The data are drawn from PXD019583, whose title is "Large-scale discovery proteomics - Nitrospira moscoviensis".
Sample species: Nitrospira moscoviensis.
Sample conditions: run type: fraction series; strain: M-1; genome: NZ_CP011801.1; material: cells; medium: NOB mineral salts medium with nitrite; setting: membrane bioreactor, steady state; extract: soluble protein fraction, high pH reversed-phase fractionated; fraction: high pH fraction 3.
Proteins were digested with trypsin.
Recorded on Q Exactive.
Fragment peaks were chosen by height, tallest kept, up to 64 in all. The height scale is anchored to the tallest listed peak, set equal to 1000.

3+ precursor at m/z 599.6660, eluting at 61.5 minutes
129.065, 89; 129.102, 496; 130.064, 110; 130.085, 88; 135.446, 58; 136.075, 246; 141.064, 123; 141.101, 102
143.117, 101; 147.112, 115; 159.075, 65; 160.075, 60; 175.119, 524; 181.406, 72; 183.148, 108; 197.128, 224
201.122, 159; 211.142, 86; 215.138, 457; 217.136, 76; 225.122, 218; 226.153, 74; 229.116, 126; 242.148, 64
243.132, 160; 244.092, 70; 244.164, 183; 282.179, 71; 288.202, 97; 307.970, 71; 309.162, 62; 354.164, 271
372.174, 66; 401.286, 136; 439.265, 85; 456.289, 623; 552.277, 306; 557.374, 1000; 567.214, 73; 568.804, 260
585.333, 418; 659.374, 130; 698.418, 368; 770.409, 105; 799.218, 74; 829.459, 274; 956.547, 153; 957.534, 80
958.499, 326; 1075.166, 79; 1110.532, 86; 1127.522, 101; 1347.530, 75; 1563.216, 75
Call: KVLDEGQAGDNIGVLLR
Estimated probability: 0.99
Modified residues: none | Elemental formula: C77H133N23O26 | Precursor error: -1.7 ppm | Matched intensity: 34% | Cleavages seen: 9 of 16 | Source protein: Elongation factor Tu (tufB, A0A0K2G9S8) | Organism: Nitrospira moscoviensis | Precursor neutral mass: 1795.976 Da | Order not shown by the fragments: K1-D4, G6-Q7, G9-N11, G13-V14
Fragment assignments: y1 (175.119); y2 (288.202); y3 (401.286); y5 (557.374); y9 (956.547); b4 (456.289); b5 (585.333); b7 (770.409); b11 (1127.522); b2-17 (211.142); internal AGD (244.092)